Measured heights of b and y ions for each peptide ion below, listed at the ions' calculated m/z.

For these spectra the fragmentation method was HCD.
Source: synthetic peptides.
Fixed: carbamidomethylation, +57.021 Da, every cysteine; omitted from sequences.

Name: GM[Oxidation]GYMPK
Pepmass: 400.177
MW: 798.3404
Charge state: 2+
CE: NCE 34
# mz	Relative intensity	assignment
147.1128	310	y1
205.0641	63	b2
244.1656	999	y2
262.0856	22	b3
375.2061	89	y3
538.2694	186	y4
595.2908	104	y5
//

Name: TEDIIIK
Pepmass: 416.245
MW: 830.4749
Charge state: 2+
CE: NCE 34
# mz	Relative intensity	assignment
147.1128	822	y1
231.0975	329	b2
260.1969	999	y2
346.1245	360	b3
373.2809	298	y3
459.2086	70	b4
486.3650	186	y4
601.3920	482	y5
730.4345	227	y6
//

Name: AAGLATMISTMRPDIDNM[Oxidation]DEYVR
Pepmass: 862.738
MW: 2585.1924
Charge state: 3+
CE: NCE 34
# mz	Relative intensity	assignment
143.0815	525	b2
175.1190	703	y1
200.1030	999	b3
313.1870	592	b4
341.1638	83	y5^2
384.2242	97	b5
437.2507	180	y3
566.2933	519	y4
681.3203	67	y5
885.8929	117	y14^2
929.4089	656	y15^2
942.3986	266	y7
985.9509	616	y16^2
1051.4712	379	y17^2
1101.9950	572	y18^2
1137.5135	616	y19^2
1170.5095	160	y9
1222.5664	183	y21^2
1382.5892	157	y11
//

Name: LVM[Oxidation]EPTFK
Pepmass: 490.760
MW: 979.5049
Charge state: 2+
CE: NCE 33
# mz	Relative intensity	assignment
147.1128	266	y1
213.1598	282	b2
294.1812	228	y2
360.1952	62	b3
384.6835	39	y6^2
395.2289	62	y3
434.2177	122	y7^2
489.2378	19	b4
492.2816	999	y4
621.3243	234	y5
687.3382	27	b6
768.3597	972	y6
867.4280	221	y7
//

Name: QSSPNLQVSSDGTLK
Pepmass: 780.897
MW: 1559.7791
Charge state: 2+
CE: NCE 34
# mz	Relative intensity	assignment
147.1128	999	y1
216.0979	155	b2
361.2445	210	y3
418.2660	862	y4
620.3250	128	y6
854.4366	283	b8
941.4687	889	b9
//

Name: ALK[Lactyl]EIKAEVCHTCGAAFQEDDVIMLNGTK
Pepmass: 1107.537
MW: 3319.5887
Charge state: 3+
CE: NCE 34
# mz	Relative intensity	assignment
147.1128	592	y1
185.1284	163	b2
248.1605	999	y2
305.1819	243	y3
419.2249	363	y4
532.3090	407	y5
663.3494	233	y6
1166.0409	457	b20^2
1669.8036	209	b14
//

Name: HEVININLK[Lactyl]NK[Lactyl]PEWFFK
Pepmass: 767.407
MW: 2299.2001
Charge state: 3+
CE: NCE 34
# mz	Relative intensity	assignment
147.1128	183	y1
240.1343	23	b4^2
267.1088	352	b2
294.1812	270	y2
297.1557	43	b5^2
366.1772	284	b3
410.7192	18	b7^2
427.2158	114	y6^2
441.2496	225	y3
467.2613	37	b8^2
479.2613	272	b4
527.2739	33	y7^2
593.3042	631	b5
627.3289	232	y4
706.3882	417	b6
724.3988	71	b11^2
756.3715	74	y5
820.4312	415	b7
853.4243	999	y6
933.5153	386	b8
1053.5404	160	y7
1133.6313	74	b9
1167.5834	435	y8
1247.6743	141	b10
1367.6995	134	y9
1447.7904	52	b11
1480.7834	48	y10
1594.8264	19	y11
//

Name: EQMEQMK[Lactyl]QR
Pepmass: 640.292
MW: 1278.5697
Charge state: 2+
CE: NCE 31
# mz	Relative intensity	assignment
175.1190	537	y1
258.1085	668	b2
303.1775	546	y2
317.6707	18	y4^2
381.7000	32	y5^2
389.1489	213	b3
446.2213	6	y6^2
489.2070	1	b7^2
503.2936	672	y3
511.7415	35	y7^2
553.2363	5	b8^2
575.7708	2	y8^2
634.3341	901	y4
646.2501	7	b5
762.3927	999	y5
777.2906	12	b6
891.4353	837	y6
977.4067	1	b7
1022.4758	962	y7
1150.5343	10	y8
//

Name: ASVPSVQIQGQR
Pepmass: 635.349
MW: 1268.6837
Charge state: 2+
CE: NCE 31
# mz	Relative intensity	assignment
159.0764	125	b2
175.1190	227	y1
258.1448	32	b3
303.1775	34	y2
360.1990	69	y3
414.7379	68	y7^2
442.2296	16	b5
488.2576	215	y4
506.7803	999	y9^2
541.2980	23	b6
556.3146	92	y10^2
601.3416	167	y5
669.3566	12	b7
729.4002	303	y6
828.4686	168	y7
915.5007	210	y8
1012.5534	978	y9
1111.6218	16	y10
//

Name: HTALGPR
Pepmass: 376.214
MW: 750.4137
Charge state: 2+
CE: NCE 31
# mz	Relative intensity	assignment
175.1190	450	y1
239.1139	656	b2
257.1608	4	y5^2
272.1717	52	y2
289.1583	48	b6^2
310.1510	56	b3
329.1932	116	y3
423.2350	17	b4
442.2773	176	y4
480.2565	82	b5
513.3143	887	y5
577.3093	29	b6
614.3621	999	y6
//

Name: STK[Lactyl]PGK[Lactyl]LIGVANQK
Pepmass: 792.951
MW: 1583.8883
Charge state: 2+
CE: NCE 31
# mz	Relative intensity	assignment
147.1128	153	y1
189.0870	43	b2
275.1714	31	y2
389.2031	316	b3
460.2514	266	y4
559.3198	138	y5
598.8479	371	b11^2
598.8535	371	y11^2
616.3413	405	y6
698.9116	64	y12^2
729.4254	275	y7
743.3934	46	b6
842.5094	193	y8
969.5615	7	b8
1042.6255	57	y9
1099.6470	86	y10
1196.6885	999	b11
1196.6997	999	y11
1396.8158	77	y12
//

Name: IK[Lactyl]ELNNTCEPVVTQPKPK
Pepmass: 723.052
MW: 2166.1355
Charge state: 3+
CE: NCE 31
# mz	Relative intensity	assignment
147.1128	641	y1
244.1656	551	y2
314.2074	691	b2
335.6921	22	b5^2
372.2605	54	y3
392.7136	76	b6^2
399.2476	159	y7^2
443.2375	616	b7^2
448.7818	9	y8^2
469.3133	802	y4
497.3082	436	y9^2
556.3341	200	b4
561.8295	15	y10^2
587.7740	9	b9^2
597.3719	15	y5
636.3005	15	b10^2
670.3770	310	b5
698.4196	390	y6
784.4199	259	b6
797.4880	778	y7
862.9536	15	y15^2
885.4677	16	b7
896.5564	145	y8
993.6091	999	y9
1027.5330	65	y17^2
1122.6517	215	y10
//

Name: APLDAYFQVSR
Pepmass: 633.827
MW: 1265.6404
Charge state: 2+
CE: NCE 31
# mz	Relative intensity	assignment
169.0972	870	b2
175.1190	268	y1
262.1510	194	y2
282.1812	52	b3
361.2194	102	y3
397.2082	409	b4
400.2085	19	y6^2
468.2453	46	b5
489.2780	150	y4
598.3090	256	y10^2
631.3086	16	b6
636.3464	422	y5
778.3770	3	b7
799.4097	489	y6
870.4468	541	y7
985.4738	999	y8
1098.5579	618	y9
1195.6106	40	y10
//

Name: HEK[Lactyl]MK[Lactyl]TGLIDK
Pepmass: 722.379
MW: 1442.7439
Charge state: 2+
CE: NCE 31
# mz	Relative intensity	assignment
147.1128	999	y1
262.1397	982	y2
267.1088	665	b2
375.2238	586	y3
467.2249	238	b3
478.7289	130	b7^2
488.3079	42	y4
489.2704	65	y8^2
535.2710	76	b8^2
545.3293	180	y5
598.2654	234	b4
646.3770	128	y6
798.3815	265	b5
846.4931	189	y7
899.4291	167	b6
956.4506	237	b7
977.5336	110	y8
1069.5347	541	b8
1177.6497	369	y9
1182.6188	199	b9
1297.6456	204	b10
1306.6923	183	y10
//